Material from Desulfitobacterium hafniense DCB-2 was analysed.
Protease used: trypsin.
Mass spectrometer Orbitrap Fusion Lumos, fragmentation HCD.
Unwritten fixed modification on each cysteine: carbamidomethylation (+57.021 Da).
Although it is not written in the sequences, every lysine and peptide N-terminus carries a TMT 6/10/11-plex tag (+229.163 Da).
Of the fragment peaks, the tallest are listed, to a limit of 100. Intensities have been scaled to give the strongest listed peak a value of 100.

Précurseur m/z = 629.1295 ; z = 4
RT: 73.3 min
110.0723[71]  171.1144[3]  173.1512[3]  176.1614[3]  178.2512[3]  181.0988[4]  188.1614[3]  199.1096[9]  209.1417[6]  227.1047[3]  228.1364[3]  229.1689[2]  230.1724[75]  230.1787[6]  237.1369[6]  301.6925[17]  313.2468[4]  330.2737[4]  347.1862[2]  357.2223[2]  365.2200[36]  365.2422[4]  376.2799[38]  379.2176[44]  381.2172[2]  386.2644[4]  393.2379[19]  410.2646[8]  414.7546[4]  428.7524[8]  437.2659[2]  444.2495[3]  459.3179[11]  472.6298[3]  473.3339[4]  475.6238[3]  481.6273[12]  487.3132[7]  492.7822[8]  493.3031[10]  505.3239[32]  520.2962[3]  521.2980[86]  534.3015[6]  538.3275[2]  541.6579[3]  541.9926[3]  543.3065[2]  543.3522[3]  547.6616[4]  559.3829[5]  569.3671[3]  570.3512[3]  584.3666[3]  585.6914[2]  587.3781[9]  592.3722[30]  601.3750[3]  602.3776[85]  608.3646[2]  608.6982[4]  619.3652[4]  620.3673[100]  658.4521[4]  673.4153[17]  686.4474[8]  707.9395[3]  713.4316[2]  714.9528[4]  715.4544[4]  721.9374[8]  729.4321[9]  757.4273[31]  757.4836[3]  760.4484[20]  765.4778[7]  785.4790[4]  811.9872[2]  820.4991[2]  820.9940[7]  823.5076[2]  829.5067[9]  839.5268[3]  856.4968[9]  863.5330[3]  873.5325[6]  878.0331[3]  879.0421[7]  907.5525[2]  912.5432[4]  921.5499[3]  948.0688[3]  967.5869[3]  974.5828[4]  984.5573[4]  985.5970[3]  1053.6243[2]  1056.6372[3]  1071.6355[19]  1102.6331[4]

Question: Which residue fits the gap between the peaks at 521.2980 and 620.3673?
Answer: Difference 99.0693, in line with valine (V) (residue mass 99.0684).

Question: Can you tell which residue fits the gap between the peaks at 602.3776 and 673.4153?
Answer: Difference 71.0377, in line with alanine (A) (residue mass 71.0371).

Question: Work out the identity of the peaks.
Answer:
mz,ion
376.2799,y1 +K
505.3239,y2 +E
602.3776,y3 +P
301.6925,y3++
673.4153,y4 +A
760.4484,y5 +S
873.5325,y6 +L
437.2659,y6++
974.5828,y7 +T
1071.6355,y8 +P
714.9528,y9++ +K
765.4778,y10++ +T
829.5067,y11++ +Q
879.0421,y12++ +V
393.2379,b1 +Y
521.2980,b2 +Q
620.3673,b3 +V
757.4273,b4 +H
379.2176,b4++
856.4968,b5 +V
428.7524,b5++
984.5573,b6 +Q
492.7822,b6++
543.3065,b7++ +T
721.9374,b8++ +K
481.6273,b8+++
820.9940,b10++ +PT
547.6616,b10+++
487.3132,y2-H2O
584.3666,y3-H2O
1053.6243,y8-H2O
820.4991,y11-H2O++
534.3015,b7-H2O++
811.9872,b10-H2O++
912.5432,b12-NH3++
365.2422,a1
493.3031,a2
592.3722,a3
729.4321,a4
171.1144,int(PT-CO)
181.0988,int(PT-H2O)
199.1096,int(PT)
209.1417,int(VH-CO)
227.1047,int(PE)
228.1364,int(QV)
237.1369,int(VH)
459.3179,int(TK)
569.3671,int(QTK-H2O)
587.3781,int(QTK)
686.4474,int(VQTK)
110.0723,imm H
230.1724,intact tag
715.4544,y9++ 13C

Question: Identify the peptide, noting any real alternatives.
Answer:
  YQVHVQTKPTLSAPEK (very high)